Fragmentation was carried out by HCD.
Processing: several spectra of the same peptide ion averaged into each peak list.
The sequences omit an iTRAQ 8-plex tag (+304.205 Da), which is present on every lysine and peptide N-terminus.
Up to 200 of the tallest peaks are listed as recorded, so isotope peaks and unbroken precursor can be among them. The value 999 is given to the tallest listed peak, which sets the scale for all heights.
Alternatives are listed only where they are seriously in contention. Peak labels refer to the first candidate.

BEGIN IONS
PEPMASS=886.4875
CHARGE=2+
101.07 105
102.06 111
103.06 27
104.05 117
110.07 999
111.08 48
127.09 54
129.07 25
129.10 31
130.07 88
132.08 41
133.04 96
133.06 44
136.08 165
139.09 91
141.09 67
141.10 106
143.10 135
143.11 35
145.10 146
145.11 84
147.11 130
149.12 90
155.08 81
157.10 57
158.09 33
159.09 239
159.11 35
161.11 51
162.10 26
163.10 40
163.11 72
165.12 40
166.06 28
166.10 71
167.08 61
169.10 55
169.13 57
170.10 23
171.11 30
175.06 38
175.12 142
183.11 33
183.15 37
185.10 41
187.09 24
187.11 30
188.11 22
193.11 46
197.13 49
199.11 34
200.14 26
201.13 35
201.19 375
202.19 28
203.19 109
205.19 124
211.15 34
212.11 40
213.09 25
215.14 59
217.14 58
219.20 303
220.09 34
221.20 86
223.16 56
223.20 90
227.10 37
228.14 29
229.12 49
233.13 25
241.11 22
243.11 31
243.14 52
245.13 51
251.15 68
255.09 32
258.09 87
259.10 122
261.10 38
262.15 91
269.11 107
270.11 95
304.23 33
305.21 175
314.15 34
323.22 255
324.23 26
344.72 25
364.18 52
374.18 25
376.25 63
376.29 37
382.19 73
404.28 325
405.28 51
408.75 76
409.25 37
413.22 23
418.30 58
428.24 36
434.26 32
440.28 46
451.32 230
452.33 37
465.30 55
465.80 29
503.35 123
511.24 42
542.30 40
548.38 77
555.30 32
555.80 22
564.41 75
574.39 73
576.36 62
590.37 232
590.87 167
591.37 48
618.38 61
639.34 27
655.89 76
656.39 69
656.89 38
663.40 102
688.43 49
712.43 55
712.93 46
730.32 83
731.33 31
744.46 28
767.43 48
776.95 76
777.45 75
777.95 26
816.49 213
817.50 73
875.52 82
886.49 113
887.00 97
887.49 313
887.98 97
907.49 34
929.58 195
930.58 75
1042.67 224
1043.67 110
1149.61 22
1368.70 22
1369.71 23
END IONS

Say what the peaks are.
133.06 -> y1, 220.09 -> y2, 730.32 -> y6, 1368.70 -> y12, 404.28 -> b1, 503.35 -> b2, 574.39 -> b3, 688.43 -> b4, 816.49 -> b5, 929.58 -> b6, 1042.67 -> b7, 590.37 -> b8(2+), 655.89 -> b9(2+), 712.43 -> b10(2+), 776.95 -> b11(2+), 376.29 -> a1, 886.49 -> prec(2+), 314.15 -> int ANQ, 374.18 -> int MLE, 382.19 -> int IHM, 413.22 -> int VANQ, 511.24 -> int HMLE, 101.07 -> immonium Q, 102.06 -> immonium E, 104.05 -> immonium M, 110.07 -> immonium H, 305.21 -> tag ion, 111.08 -> immonium H iso1, 405.28 -> b1 iso1, 590.87 -> b8(2+) iso1, 591.37 -> b8(2+) iso2, 656.39 -> b9(2+) iso1, 656.89 -> b9(2+) iso2, 712.93 -> b10(2+) iso1, 731.33 -> y6 iso1, 777.45 -> b11(2+) iso1, 777.95 -> b11(2+) iso2, 817.50 -> b5 iso1, 887.00 -> prec(2+) iso1, 930.58 -> b6 iso1, 1043.67 -> b7 iso1, 1369.71 -> y12 iso1

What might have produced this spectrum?
VVANQIIHMLESN
Estimated confidence: confident, 99%

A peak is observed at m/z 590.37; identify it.
Peak m/z 590.37 -> b8(2+): the first 8 residues (VVANQIIH), charge 2+.

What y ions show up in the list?
y1, y2, y6 and y12.